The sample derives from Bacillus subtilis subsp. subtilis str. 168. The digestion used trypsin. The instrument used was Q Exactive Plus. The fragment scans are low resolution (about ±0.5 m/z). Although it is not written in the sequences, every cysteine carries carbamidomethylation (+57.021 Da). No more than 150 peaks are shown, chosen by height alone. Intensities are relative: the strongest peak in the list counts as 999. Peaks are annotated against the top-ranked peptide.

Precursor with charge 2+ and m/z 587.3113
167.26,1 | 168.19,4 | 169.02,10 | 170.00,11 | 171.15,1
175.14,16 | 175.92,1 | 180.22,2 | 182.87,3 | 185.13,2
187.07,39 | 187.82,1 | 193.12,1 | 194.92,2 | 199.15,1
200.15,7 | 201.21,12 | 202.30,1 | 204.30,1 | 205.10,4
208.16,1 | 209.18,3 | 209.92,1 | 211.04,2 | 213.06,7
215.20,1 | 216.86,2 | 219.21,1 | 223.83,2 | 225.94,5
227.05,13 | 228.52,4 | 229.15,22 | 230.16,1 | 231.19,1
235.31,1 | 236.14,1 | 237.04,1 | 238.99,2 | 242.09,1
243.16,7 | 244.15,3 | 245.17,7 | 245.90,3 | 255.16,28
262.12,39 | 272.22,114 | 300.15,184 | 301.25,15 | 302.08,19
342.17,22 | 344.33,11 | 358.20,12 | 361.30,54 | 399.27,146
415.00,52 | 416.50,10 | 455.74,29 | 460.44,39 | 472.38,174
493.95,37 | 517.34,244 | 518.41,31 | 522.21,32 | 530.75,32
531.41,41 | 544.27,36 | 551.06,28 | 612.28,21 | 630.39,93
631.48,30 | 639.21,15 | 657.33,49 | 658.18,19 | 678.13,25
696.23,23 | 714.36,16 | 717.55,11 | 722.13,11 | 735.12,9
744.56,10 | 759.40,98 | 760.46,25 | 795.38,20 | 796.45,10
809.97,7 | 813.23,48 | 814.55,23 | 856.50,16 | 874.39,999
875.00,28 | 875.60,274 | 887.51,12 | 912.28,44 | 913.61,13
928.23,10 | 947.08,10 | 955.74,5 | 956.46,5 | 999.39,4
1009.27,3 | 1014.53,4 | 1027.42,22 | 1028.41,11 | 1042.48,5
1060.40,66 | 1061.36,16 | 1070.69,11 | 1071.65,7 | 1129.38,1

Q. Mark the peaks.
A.
| m/z | ion |
|---|---|
| 262.12 | y2 |
| 361.30 | y3 |
| 460.44 | y4 |
| 517.34 | y5 |
| 630.39 | y6 |
| 759.40 | y7 |
| 874.39 | y8 |
| 1060.40 | y9 |
| 530.75 | y9++ |
| 300.15 | b2 |
| 415.00 | b3 |
| 544.27 | b4 |
| 657.33 | b5 |
| 813.23 | b7 |
| 912.28 | b8 |
| 1027.42 | b9 |
| 612.28 | y6-H2O |
| 696.23 | b6-H2O |
| 795.38 | b7-H2O |
| 272.22 | a2 |
| 518.41 | y5 isotope |
| 631.48 | y6 isotope |
| 658.18 | b5 isotope |
| 760.46 | y7 isotope |
| 796.45 | b7-H2O isotope |
| 1028.41 | b9 isotope |
| 1061.36 | y9 isotope |

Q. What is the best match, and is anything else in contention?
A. {"LWDELGVVDK": "99%"}

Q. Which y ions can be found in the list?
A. y2, y3, y4, y5, y6, y7, y8 and y9.

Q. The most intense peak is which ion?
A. m/z 874.39 corresponds to y8, i.e. the last 8 residues (DELGVVDK), charge 1+.

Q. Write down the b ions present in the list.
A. b2, b3, b4, b5, b7, b8 and b9.